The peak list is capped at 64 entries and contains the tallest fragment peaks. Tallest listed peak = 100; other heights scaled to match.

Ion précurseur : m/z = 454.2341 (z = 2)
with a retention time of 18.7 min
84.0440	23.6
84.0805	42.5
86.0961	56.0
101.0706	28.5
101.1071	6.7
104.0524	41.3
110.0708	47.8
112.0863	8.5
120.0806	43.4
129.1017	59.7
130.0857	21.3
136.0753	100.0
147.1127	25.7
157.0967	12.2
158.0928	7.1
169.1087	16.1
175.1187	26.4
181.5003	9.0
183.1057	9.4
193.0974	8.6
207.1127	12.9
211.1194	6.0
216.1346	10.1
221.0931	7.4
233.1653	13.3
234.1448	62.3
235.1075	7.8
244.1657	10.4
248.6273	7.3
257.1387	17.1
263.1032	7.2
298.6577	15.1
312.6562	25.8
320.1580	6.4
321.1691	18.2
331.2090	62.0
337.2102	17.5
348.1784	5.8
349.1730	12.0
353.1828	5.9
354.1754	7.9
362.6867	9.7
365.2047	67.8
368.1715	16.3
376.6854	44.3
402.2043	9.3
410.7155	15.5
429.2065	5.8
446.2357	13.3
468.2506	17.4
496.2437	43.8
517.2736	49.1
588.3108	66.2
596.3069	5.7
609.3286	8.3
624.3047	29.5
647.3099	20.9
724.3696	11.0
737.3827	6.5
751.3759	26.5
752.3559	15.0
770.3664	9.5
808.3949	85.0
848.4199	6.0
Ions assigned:
112.0863,imm(R-NH3)
129.1017,a2
136.0753,imm(Y)
157.0967,b2
158.0928,y1-NH3
175.1187,y1
320.1580,b3
331.2090,y3
429.2065,y4-NH3
446.2357,y4
517.2736,y5
588.3108,y6
751.3759,y7
808.3949,y8
ID: VGYAADGVR
Probability correct: 99%
Other candidates: none in contention
Formula: C39H62N12O13 | Theoretical neutral mass: 906.4559 Da | Share of listed intensity explained: 35% | Organism: Toxoplasma gondii | Observed mass: 906.454 Da | Stretches of unproven order: G7-V8
Probable co-eluting peptide: RAHMQQLFDSK [z=3] - y1 147.1127, y2 234.1448, y3 349.1730, b3 365.2047, b4 496.2437, y5 609.3286, b5 624.3047, y6 737.3827

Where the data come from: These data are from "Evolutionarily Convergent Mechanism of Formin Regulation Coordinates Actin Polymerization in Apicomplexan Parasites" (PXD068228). The biological source of the sample is Toxoplasma gondii ME49. Recorded for this sample: strain: ME49; extract: in-gel tryptic digest. Digested with trypsin. MS instrument: Orbitrap Eclipse.